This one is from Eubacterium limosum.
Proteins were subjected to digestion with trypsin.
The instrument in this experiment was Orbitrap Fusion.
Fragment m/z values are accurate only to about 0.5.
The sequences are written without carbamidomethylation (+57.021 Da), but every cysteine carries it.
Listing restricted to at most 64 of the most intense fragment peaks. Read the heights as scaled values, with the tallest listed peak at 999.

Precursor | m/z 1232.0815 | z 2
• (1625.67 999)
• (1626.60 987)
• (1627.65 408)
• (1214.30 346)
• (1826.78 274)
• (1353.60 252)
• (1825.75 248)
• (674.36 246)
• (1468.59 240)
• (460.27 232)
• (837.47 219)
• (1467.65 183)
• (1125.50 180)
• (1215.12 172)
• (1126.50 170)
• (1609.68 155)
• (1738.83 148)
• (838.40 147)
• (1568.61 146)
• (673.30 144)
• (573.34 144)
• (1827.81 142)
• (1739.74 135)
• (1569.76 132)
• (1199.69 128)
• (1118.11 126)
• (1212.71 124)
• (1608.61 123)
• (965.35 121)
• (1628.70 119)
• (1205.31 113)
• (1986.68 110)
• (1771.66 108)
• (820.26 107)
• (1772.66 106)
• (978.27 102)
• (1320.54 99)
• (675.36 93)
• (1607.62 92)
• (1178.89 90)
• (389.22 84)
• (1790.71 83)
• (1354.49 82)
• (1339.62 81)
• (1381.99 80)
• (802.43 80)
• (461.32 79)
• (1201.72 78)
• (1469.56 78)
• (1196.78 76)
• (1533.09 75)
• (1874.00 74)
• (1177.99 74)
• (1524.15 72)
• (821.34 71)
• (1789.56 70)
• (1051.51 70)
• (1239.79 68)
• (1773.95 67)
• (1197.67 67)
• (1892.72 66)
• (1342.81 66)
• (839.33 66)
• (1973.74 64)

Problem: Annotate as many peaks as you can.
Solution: y3 +VDR (389.22) | y4 +A (460.27) | y5 +L (573.34) | y6 +T (674.36) | y7 +Y (837.47) | y8 +Q (965.35) | y9 +C (1125.50) | y11 +DL (1353.60) | y12 +N (1467.65) | y13 +T (1568.61) | y14 +G (1625.67) | y15 +I (1738.83) | y16 +S (1825.75) | y19 2+ +DFF (1118.11) | b7 (838.40) | y14-H2O (1607.62) | y18-H2O 2+ (1051.51) | b7-H2O (820.26) | b12-H2O (1320.54) | b14-NH3 (1609.68) | b15-H2O (1771.66) | b14-H2O or y14-NH3 (1608.61) | y4 isotope (461.32) | y6 isotope (675.36) | b7 isotope (839.33) | y11 isotope (1354.49) | y13 isotope (1569.76) | y15 isotope (1739.74) | b15-H2O isotope (1772.66) | y16 isotope (1826.78)

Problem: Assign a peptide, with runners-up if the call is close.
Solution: {"EVDFFSIGTNDLCQYTLAVDR": "confident"}

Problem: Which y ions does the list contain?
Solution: y3, y4, y5, y6, y7, y8, y9, y11, y12, y13, y14, y15, y16 and y19.

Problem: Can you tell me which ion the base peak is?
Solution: Identity of m/z 1625.67: y14 - the last 14 residues (GTNDLCQYTLAVDR), charge 1+.

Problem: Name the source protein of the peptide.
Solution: Phosphoenolpyruvate-protein phosphotransferase (ptsP, A0AAC9QV29), residues 444 to 464; number of other genes with the same peptide: 1.

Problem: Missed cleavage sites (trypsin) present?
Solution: No site was missed.